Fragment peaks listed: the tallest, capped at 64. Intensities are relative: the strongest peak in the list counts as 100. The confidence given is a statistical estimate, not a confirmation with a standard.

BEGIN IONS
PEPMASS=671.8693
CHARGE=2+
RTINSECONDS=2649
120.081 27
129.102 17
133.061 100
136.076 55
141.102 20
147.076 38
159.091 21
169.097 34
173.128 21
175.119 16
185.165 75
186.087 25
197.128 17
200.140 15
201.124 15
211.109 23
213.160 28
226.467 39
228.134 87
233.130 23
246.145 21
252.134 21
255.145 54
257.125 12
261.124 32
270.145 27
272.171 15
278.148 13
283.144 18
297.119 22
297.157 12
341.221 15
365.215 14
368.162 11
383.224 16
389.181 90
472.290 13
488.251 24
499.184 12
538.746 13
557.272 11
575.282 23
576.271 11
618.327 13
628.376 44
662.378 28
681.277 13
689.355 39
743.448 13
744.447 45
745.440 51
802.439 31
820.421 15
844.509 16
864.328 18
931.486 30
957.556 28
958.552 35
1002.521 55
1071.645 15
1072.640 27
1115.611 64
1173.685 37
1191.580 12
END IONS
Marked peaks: 228.134 [b_2], 1115.611 [y_10], 1002.521 [y_9], 689.355 [y_6], 802.439 [y_7], 931.486 [y_8], 211.109 [b_2-NH3], 175.119 [y_1], 341.221 [b_3], 200.140 [a_2], 618.327 [y_5]
Interpretation: VQLAELASELNR
Assignment confidence: 0.99
Modified residues: none | Precursor error: -0.9 ppm | Share of listed intensity explained: 21% | Bond coverage: 7 of 11 | Stretches of unproven order: V1-Q2, S8-N11

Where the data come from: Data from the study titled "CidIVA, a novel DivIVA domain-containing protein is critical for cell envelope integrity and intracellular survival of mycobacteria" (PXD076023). Sample details: organism: Mycobacterium smegmatis; material: cell lysate immunoprecipitate; treatment: anti-FLAG pull-down; time: 12 h growth. Proteins were proteolysed with trypsin. Fragmentation: HCD; instrument: orbitrap.